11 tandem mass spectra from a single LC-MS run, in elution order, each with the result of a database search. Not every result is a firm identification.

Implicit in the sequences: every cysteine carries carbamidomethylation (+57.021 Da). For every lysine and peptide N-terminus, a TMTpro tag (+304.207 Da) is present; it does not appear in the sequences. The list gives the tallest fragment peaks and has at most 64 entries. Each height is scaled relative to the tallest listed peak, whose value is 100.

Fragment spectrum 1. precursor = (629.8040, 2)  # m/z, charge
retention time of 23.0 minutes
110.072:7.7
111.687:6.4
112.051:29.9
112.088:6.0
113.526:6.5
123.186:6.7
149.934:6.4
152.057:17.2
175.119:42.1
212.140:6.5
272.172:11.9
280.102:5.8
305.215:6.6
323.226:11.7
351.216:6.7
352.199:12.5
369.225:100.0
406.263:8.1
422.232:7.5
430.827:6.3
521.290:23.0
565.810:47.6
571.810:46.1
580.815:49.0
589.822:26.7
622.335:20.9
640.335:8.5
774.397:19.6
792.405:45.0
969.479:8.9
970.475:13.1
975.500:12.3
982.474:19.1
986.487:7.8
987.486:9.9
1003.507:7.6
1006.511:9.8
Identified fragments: 369.23 (y3); 580.82 (prec-H3PO4++); 792.41 (b5-H3PO4); 175.12 (y1); 521.29 (b2); 622.34 (b3); 352.20 (y3-NH3); 272.17 (y2); 406.26 (b1); 351.22 (y3-H2O); 305.22 (intact tag); 112.09 (imm(R-NH3))
Rank 1: TDTST(+79.97)PPR [likely]; alternatively TDTS(+79.97)TPPR [long shot]
Organism: Homo sapiens; Observed mass: 1257.593 Da

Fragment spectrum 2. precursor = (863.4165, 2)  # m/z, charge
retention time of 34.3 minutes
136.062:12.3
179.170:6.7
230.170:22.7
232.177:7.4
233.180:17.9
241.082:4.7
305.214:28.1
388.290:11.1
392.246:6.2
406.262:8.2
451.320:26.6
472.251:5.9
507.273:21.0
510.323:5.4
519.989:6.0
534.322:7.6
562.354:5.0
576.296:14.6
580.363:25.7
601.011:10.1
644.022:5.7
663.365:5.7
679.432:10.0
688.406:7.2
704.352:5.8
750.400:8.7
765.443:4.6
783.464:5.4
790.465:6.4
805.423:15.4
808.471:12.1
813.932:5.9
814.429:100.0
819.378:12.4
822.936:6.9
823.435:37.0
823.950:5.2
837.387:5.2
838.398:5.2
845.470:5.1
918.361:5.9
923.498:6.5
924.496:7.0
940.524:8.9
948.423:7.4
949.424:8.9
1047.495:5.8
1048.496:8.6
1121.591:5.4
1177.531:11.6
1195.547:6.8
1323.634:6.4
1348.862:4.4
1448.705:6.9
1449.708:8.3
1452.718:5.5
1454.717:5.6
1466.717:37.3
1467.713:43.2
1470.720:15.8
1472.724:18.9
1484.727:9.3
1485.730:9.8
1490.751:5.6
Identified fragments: 814.43 (prec-H3PO4++ isotope); 305.21 (intact tag); 451.32 (y1); 580.36 (y2); 507.27 (b2); 576.30 (b3-H3PO4); 819.38 (b5-H3PO4); 808.47 (y4); 679.43 (y3); 949.42 (b6-H3PO4 isotope); 1048.50 (b7-H3PO4 isotope); 948.42 (b6-H3PO4); 924.50 (y5 isotope); 923.50 (y5); 790.47 (y4-H2O); 392.25 (b1); 813.93 (prec-H3PO4++); 704.35 (b4-H3PO4); 1047.50 (b7-H3PO4); 562.35 (y2-H2O)
Rank 1: SDS(+79.97)QDEVEK at M+1 [near certain]
Modifications: phosphorylation on S3; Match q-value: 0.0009; Organism: Homo sapiens; Observed mass: 1724.818 Da (M+1 peak)

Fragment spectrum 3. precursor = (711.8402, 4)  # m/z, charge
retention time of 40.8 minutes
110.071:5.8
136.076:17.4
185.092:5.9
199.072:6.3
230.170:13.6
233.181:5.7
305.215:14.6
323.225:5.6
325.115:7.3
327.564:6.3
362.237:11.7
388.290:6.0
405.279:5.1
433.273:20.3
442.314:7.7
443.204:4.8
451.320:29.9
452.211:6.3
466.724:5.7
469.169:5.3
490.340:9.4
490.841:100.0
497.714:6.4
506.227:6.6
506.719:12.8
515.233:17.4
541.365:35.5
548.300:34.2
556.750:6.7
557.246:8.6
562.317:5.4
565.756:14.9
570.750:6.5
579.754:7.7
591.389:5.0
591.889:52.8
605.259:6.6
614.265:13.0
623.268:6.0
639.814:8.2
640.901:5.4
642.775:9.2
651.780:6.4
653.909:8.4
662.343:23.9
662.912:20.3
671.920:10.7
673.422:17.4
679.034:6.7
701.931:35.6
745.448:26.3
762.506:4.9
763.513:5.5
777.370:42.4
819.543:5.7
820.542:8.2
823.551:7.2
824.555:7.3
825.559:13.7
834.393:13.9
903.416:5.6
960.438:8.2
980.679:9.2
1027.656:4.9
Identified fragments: 490.84 (y3++); 591.89 (y5++); 777.37 (b5); 701.93 (y7++); 541.37 (y4++); 548.30 (b3); 451.32 (y1); 745.45 (y8++); 662.34 (b4); 433.27 (b2); 136.08 (imm(Y)); 673.42 (y6++); 305.22 (intact tag); 834.39 (b6); 362.24 (b1); 980.68 (y3); 960.44 (b8-H3PO4); 442.31 (y2++); 327.56 (y3+++); 903.42 (b7-H3PO4); 405.28 (a2)
Rank 1: GADNDGS(+79.97)GS(+79.97)ESGYTTPKK at M+1 [very likely]
Modifications: phosphorylation on S7 and phosphorylation on S9; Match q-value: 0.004; Organism: Homo sapiens; Observed mass: 2843.332 Da (M+1 peak)

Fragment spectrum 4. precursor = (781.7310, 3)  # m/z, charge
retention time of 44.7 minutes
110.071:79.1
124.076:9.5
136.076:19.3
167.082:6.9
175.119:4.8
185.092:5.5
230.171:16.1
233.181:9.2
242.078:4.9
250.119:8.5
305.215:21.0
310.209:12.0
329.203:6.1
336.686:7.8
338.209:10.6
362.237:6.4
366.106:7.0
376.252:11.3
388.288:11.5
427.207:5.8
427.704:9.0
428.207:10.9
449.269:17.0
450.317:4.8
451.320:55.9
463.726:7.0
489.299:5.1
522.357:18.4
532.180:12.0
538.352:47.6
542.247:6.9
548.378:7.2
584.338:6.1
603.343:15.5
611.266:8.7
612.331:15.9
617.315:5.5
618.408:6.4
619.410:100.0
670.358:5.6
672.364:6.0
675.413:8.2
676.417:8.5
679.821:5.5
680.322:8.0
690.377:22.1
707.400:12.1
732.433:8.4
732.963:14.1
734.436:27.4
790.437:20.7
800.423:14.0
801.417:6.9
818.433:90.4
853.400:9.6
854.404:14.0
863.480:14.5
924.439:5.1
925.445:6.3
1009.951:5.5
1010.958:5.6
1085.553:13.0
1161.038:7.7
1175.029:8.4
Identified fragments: 619.41 (y3); 818.43 (b5); 451.32 (y1); 734.44 (y4); 690.38 (b4); 305.22 (intact tag); 790.44 (a5); 522.36 (y2); 603.34 (b3); 863.48 (y5); 800.42 (b5-H2O); 1085.55 (b8-H3PO4); 310.21 (y3++); 366.11 (internal-PTS(+79.97)); 542.25 (internal-PSLED); 167.08 (internal-PS-H2O); 672.36 (b4-H2O); 185.09 (internal-PS); 489.30 (b2)
Rank 1: PSNSQPTS(+79.97)PSLEDPAK [likely]; alternatively PSNSQPT(+79.97)SPSLEDPAK [long shot]; alternatively PSNSQPTSPS(+79.97)LEDPAK [long shot]
Organism: Homo sapiens; Observed mass: 2342.171 Da

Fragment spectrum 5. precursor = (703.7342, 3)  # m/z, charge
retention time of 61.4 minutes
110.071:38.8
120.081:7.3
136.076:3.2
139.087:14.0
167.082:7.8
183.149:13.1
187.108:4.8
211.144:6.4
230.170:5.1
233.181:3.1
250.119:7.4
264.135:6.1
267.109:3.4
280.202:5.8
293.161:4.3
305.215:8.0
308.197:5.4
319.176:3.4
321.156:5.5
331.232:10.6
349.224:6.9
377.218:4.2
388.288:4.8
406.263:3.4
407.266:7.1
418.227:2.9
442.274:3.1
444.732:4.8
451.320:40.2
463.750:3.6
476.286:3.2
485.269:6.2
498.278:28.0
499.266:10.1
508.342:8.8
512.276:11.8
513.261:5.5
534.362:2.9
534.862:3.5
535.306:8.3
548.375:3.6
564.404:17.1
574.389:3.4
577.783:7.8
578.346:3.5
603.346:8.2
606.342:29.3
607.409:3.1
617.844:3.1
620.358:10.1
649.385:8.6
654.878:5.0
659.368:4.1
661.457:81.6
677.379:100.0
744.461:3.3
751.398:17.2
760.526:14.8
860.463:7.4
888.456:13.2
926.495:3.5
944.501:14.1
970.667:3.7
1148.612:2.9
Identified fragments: 677.38 (b4); 661.46 (y3); 451.32 (y1); 606.34 (b3); 564.40 (y2); 760.53 (y4); 944.50 (b7-H3PO4); 183.15 (internal-PI-CO); 331.23 (y3++); 649.39 (a4); 535.31 (b2); 305.22 (intact tag); 407.27 (internal-PPIV); 211.14 (internal-PI); 308.20 (internal-PPI); 659.37 (b4-H2O); 970.67 (y6); 534.86 (y7++ isotope); 578.35 (a3); 406.26 (b1); 534.36 (y7++)
Rank 1: TEAAPTS(+79.97)PPIVPLK [likely]; alternatively TEAAPT(+79.97)SPPIVPLK [long shot]
Organism: Homo sapiens; Observed mass: 2108.181 Da

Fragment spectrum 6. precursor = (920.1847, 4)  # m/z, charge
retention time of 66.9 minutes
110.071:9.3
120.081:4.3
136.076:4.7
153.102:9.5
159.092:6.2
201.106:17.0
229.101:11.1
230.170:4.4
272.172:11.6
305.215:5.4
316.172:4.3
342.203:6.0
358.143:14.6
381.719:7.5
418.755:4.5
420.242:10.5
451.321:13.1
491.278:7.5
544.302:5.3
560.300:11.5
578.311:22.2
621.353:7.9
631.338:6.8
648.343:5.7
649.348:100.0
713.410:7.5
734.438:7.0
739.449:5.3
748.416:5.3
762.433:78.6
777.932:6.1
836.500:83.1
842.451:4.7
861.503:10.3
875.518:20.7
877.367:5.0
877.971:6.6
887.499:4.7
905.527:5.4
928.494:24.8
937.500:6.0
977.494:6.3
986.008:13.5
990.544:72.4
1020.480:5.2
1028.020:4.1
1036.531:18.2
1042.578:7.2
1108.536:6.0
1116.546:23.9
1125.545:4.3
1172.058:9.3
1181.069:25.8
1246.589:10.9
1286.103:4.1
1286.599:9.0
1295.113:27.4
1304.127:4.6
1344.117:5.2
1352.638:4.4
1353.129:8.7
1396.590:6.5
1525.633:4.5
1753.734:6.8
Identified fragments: 649.35 (b4); 836.50 (y8); 762.43 (b5); 990.54 (b7); 1295.11 (y23-H3PO4++); 1181.07 (y21-H3PO4++); 928.49 (y17-H3PO4++); 1116.55 (y20-H3PO4++); 578.31 (b3); 875.52 (b6); 1036.53 (y19-H3PO4++); 201.11 (internal-PM-CO); 358.14 (internal-PME); 986.01 (y18-H3PO4++); 272.17 (y2); 560.30 (b3-H2O); 229.10 (internal-PM); 1246.59 (y22-H3PO4++); 420.24 (b1); 110.07 (imm(H)); 1353.13 (y24-H3PO4++ isotope); 621.35 (a4); 491.28 (b2); 713.41 (y13-H3PO4++); 1042.58 (y10-H3PO4); 734.44 (a5); 631.34 (b4-H2O); 877.97 (y16-H3PO4++); 777.93 (y14-H3PO4++); 342.20 (internal-LLD); 305.22 (intact tag); 905.53 (y9-H3PO4); 739.45 (y7); 842.45 (y15-H3PO4++); 418.76 (y8++); 1352.64 (y24-H3PO4++)
Rank 1: DASALLDPMECTDTAEEQRVHS(+79.97)PPASLVPR at M+1 [near certain]
Modifications: phosphorylation on S22; Organism: Homo sapiens; Observed mass: 3676.710 Da (M+1 peak)

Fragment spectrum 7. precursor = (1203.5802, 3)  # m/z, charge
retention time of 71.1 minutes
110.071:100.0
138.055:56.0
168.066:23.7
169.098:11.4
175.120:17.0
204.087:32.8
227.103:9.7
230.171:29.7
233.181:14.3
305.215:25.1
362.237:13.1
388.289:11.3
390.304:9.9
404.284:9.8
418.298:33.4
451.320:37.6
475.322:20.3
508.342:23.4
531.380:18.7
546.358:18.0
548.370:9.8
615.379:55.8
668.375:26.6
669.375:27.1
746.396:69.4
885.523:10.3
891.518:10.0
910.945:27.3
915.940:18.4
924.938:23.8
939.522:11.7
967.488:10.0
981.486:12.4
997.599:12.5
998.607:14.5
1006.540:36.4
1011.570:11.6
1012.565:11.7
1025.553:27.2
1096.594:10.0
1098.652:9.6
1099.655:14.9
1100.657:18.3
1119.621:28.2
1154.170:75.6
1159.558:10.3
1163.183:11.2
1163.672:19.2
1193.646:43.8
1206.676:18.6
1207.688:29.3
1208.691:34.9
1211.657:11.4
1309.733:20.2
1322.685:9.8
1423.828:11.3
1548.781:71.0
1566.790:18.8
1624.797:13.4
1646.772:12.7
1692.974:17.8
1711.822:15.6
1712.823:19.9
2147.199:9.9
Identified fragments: 110.07 (imm(H)); 1548.78 (y14-H3PO4); 746.40 (y6); 1193.65 (y11-H3PO4); 1006.54 (b7); 1208.69 (b9 2nd isotope); 418.30 (b1); 1207.69 (b9 isotope); 1119.62 (b8); 1025.55 (y9-H3PO4); 305.22 (intact tag); 924.94 (b15++); 1712.82 (b14 isotope); 531.38 (b2); 1206.68 (b9); 915.94 (b15-H2O++); 175.12 (y1); 1711.82 (b14); 1624.80 (b13); 1646.77 (y14); 981.49 (b16++); 169.10 (internal-PA); 891.52 (b6); 1096.59 (y10-H3PO4); 390.30 (a1); 1322.69 (y12-H3PO4); 227.10 (internal-PE)
Rank 1: LLGSSEDLSSDSESHLPEEPAPLS(+79.97)PQQAFR at M+1 [near certain]
Modifications: phosphorylation on S24; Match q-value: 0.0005; Organism: Homo sapiens; Observed mass: 3607.719 Da (M+1 peak)

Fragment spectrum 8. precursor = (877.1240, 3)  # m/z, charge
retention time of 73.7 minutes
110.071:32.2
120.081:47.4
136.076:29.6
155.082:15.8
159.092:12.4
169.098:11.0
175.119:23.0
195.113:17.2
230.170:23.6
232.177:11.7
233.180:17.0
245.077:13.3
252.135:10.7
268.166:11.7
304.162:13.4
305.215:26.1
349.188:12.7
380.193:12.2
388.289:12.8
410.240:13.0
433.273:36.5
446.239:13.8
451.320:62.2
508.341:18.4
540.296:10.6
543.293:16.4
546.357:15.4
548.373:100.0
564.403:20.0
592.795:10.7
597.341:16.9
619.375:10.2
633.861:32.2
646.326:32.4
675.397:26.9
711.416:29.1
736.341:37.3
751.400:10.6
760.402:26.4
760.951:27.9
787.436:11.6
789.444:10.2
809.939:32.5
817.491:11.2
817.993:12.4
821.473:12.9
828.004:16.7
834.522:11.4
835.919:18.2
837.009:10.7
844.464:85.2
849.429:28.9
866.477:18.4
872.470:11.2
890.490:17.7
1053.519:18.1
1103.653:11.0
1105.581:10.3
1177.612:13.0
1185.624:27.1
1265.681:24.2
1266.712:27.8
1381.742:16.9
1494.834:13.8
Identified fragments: 844.46 (prec-H3PO4+++); 120.08 (imm(F)); 433.27 (b1); 633.86 (y8-H3PO4++); 136.08 (imm(Y)); 1266.71 (y8-H3PO4); 675.40 (b3); 305.22 (intact tag); 1265.68 (b8); 175.12 (y1); 890.49 (b5); 1381.74 (y9-H3PO4); 546.36 (b2); 1494.83 (y10-H3PO4); 304.16 (y2); 1103.65 (y7-H3PO4); 789.44 (b4)
Rank 1: QLENTFLDYANKLS(+79.97)ER [near certain]
Modifications: phosphorylation on S14; Organism: Homo sapiens; Observed mass: 2628.350 Da

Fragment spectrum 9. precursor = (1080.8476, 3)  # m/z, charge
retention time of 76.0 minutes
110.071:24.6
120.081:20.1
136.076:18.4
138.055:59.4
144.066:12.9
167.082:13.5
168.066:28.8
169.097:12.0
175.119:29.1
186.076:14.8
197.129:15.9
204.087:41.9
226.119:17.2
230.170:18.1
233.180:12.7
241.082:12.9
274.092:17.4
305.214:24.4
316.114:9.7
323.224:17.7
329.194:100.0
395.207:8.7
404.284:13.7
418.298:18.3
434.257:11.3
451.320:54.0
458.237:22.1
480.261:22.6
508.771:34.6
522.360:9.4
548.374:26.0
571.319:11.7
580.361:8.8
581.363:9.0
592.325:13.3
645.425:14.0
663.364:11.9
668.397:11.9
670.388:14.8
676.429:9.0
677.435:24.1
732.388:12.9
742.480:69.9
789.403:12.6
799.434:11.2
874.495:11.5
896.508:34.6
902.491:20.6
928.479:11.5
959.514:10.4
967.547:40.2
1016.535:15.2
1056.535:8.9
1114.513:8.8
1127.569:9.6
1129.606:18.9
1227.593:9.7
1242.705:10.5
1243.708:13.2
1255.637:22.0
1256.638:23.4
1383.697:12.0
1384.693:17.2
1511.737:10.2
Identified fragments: 329.19 (y3); 175.12 (y1); 305.21 (intact tag); 1256.64 (y12 isotope); 458.24 (y4); 1255.64 (y12); 902.49 (b7-H3PO4); 1129.61 (b10-H3PO4); 1384.69 (y14 isotope); 1016.54 (b9-H3PO4); 670.39 (y6); 592.33 (b3); 1243.71 (b11-H3PO4 isotope); 732.39 (b5-H3PO4); 789.40 (b6-H3PO4); 1383.70 (y14); 663.36 (b4); 571.32 (y5); 928.48 (y8); 434.26 (b1); 799.43 (y7); 1242.71 (b11-H3PO4); 959.51 (b8-H3PO4); 1511.74 (y16); 1227.59 (b10); 316.11 (internal-EEG); 1127.57 (y10); 1056.54 (y9); 1114.51 (b9)
Rank 1: ESAAS(+79.97)GLGGLLEEEGAGAGAAQEEVLEPGR at M+2 [very likely]
Modifications: phosphorylation on S5; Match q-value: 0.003; Organism: Homo sapiens; Observed mass: 3239.521 Da (M+2 peak)

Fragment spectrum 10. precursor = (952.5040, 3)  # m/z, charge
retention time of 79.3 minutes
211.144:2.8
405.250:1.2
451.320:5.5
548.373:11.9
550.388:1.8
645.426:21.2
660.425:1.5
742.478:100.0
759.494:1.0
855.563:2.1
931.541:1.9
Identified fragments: 451.32 (y1); 931.54 (b6); 550.39 (y2); 660.43 (b3); 759.49 (b4)
Rank 1: EILVGDVGQTVDDPY(+79.97)ATFVK at M+1 [toss-up]; alternatively EILVGDVGQTVDDPYAT(+79.97)FVK at M+1 [long shot]; alternatively EILVGDVGQT(+79.97)VDDPYATFVK at M+1 [long shot]
Organism: Homo sapiens; Observed mass: 2854.490 Da (M+1 peak)

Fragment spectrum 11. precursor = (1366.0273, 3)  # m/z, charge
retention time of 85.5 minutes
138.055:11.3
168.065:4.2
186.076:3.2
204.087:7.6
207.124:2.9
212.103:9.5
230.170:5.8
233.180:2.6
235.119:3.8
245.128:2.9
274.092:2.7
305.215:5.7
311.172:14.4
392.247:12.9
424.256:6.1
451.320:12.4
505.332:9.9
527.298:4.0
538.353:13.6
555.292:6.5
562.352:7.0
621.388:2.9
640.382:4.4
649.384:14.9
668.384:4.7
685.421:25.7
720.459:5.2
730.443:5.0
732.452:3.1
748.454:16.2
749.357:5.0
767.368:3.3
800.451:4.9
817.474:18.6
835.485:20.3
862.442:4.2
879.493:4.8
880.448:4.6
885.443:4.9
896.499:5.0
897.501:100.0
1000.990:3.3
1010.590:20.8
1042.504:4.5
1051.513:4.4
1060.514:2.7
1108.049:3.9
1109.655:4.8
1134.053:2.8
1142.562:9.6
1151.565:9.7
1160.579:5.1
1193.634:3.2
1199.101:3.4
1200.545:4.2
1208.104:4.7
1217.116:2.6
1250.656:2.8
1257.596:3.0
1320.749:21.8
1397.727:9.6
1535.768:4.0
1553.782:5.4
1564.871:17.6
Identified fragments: 897.50 (y5); 685.42 (y3); 1320.75 (y9); 1010.59 (y6); 835.49 (b6); 817.47 (b6-H2O); 1564.87 (y11); 748.45 (b5); 649.38 (b4); 311.17 (internal-PNV); 538.35 (y2); 392.25 (b1); 451.32 (y1); 505.33 (b2); 1397.73 (b12); 212.10 (internal-PN); 562.35 (b3); 555.29 (internal-PFPNV); 424.26 (internal-PNVL); 305.22 (intact tag); 1553.78 (b14-H3PO4); 720.46 (a5); 1160.58 (b22-H3PO4++); 730.44 (b5-H2O); 800.45 (y4); 879.49 (y5-H2O); 1109.66 (y7); 235.12 (internal-PH); 1193.63 (b10); 245.13 (internal-PF); 207.12 (internal-PH-CO); 621.39 (a4); 1250.66 (b11); 1060.51 (b20-H3PO4++); 1217.12 (b23-H3PO4++)
Rank 1: SLGSVSPSSSGFSS(+79.97)PHSGSTISIPFPNVLPDFSK at M+1 [likely]; alternatively SLGSVSPSSSGFS(+79.97)SPHSGSTISIPFPNVLPDFSK at M+1 [long shot]; alternatively SLGSVSPSSSGFSSPHS(+79.97)GSTISIPFPNVLPDFSK at M+1 [long shot]; alternatively SLGSVSPSSSGFSSPHSGS(+79.97)TISIPFPNVLPDFSK at M+1 [long shot]
Organism: Homo sapiens; Observed mass: 4095.060 Da (M+1 peak)

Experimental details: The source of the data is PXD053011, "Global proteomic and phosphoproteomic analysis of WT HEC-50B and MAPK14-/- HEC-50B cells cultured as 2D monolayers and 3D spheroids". In terms of species, the sample is from Homo sapiens. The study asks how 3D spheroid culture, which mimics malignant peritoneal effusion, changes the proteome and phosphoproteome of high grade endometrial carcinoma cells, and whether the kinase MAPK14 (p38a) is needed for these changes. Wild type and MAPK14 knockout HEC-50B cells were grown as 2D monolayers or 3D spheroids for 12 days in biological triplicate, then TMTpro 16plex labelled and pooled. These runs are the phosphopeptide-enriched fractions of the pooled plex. The sample: strain: HEC-50B; material: cells; time: 12 days culture; extract: phosphopeptides (Fe-NTA enrichment); mixed conditions: wild type and MAPK14 knockout, 2D monolayer and 3D spheroid; fraction: 3. The peptides result from digestion with trypsin. For these measurements the instrument was Orbitrap Exploris 480 and fragmentation was done by HCD.